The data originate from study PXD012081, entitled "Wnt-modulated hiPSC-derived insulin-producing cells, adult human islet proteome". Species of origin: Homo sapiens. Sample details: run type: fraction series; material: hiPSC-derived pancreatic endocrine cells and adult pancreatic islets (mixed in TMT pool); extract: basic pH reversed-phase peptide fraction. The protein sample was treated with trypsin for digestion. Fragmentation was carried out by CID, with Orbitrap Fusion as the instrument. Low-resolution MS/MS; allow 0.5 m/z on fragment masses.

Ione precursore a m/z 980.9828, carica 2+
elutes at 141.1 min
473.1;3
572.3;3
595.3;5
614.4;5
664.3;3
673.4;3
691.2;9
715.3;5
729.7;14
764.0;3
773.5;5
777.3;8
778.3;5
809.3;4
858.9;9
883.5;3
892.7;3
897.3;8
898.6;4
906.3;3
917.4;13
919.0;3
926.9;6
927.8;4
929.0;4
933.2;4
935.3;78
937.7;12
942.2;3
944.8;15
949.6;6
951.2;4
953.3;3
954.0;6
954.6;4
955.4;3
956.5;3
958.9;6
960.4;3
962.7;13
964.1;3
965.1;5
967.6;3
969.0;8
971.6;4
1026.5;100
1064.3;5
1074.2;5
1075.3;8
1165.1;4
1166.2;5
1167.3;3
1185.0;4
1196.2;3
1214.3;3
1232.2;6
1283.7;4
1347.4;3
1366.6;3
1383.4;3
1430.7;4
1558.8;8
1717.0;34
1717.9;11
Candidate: [+229.1629]-ITGLDPAEPC[+57.0215]FQGTPE [very strong]
Mods: a TMT 6/10/11-plex tag on the N-terminus and carbamidomethylation on C10; Elemental formula: C83[13C]4H134N19[15N]O29S; Calculated mass: 1959.9451 Da; Bonds covered: 8 of 15; Protein's organism: Homo sapiens; Observed mass: 1959.951 Da; Cleavage: one end was not made by the enzyme; Order taken from the database: I1-L4, P6-A7, P9-C10, G13-T14, P15-E16
Assigned peaks:
473.1;3 unassigned
572.3;3 unassigned
595.3;5 unassigned
614.4;5 b4
664.3;3 unassigned
673.4;3 unassigned
691.2;9 unassigned
715.3;5 unassigned
729.7;14 b5
764.0;3 unassigned
773.5;5 unassigned
777.3;8 unassigned
778.3;5 unassigned
809.3;4 unassigned
858.9;9 unassigned
883.5;3 unassigned
892.7;3 unassigned
897.3;8 unassigned
898.6;4 unassigned
906.3;3 unassigned
917.4;13 y8-18
919.0;3 unassigned
926.9;6 unassigned
927.8;4 unassigned
929.0;4 unassigned
933.2;4 unassigned
935.3;78 y8
937.7;12 unassigned
942.2;3 unassigned
944.8;15 unassigned
949.6;6 unassigned
951.2;4 unassigned
953.3;3 unassigned
954.0;6 unassigned
954.6;4 unassigned
955.4;3 unassigned
956.5;3 unassigned
958.9;6 unassigned
960.4;3 unassigned
962.7;13 unassigned
964.1;3 unassigned
965.1;5 unassigned
967.6;3 unassigned
969.0;8 unassigned
971.6;4 unassigned
1026.5;100 b8
1064.3;5 y9
1074.2;5 unassigned
1075.3;8 unassigned
1165.1;4 unassigned
1166.2;5 unassigned
1167.3;3 unassigned
1185.0;4 unassigned
1196.2;3 unassigned
1214.3;3 y11-18
1232.2;6 unassigned
1283.7;4 b10
1347.4;3 y12
1366.6;3 unassigned
1383.4;3 unassigned
1430.7;4 b11
1558.8;8 b12
1717.0;34 b14
1717.9;11 b14 isotope